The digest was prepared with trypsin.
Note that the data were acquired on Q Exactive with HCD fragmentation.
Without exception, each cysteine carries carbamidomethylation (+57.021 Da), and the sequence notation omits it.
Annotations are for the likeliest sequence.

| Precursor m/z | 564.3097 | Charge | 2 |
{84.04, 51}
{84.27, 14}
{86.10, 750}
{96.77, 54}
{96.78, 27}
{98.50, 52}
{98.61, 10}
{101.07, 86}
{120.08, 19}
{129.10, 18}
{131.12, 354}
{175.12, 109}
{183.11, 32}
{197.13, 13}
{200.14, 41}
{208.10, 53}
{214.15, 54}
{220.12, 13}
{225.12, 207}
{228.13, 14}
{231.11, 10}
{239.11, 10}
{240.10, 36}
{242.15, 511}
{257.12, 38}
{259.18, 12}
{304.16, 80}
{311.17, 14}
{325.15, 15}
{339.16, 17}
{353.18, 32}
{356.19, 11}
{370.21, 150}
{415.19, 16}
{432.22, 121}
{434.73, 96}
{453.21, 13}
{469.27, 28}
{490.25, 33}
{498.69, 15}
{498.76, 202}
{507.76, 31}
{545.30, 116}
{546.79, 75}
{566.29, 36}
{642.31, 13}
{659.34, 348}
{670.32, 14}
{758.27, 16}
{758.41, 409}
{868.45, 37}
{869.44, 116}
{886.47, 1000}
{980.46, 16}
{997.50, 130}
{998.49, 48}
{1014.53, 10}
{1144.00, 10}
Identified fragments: 84.04 is immonium E-H2O, 86.10 is immonium L/I, 101.07 is immonium Q, 175.12 is y1, 200.14 is QV-CO internal, 214.15 is a2, 225.12 is b2-NH3, 228.13 is QV internal, 242.15 is b2, 257.12 is QQ internal, 304.16 is y2, 353.18 is b3-NH3, 356.19 is QQV internal, 370.21 is b3, 415.19 is y3-NH3, 432.22 is y3, 434.73 is y7-H2O++, 469.27 is b4, 498.76 is y8-H2O++, 507.76 is y8++, 545.30 is y4, 566.29 is b5-NH3, 642.31 is y5-NH3, 659.34 is y5, 758.41 is y6, 869.44 is y7-NH3, 886.47 is y7, 997.50 is y8-NH3, 1014.53 is y8
Top candidate: LQQVNLQER
Conf.: 99%
Next best: none close
Formula: C47H82N16O16; Calculated mass: 1126.6095 Da; Precursor mass error: -4.1 ppm; Share of listed intensity explained: 82%; Measured neutral mass: 1126.605 Da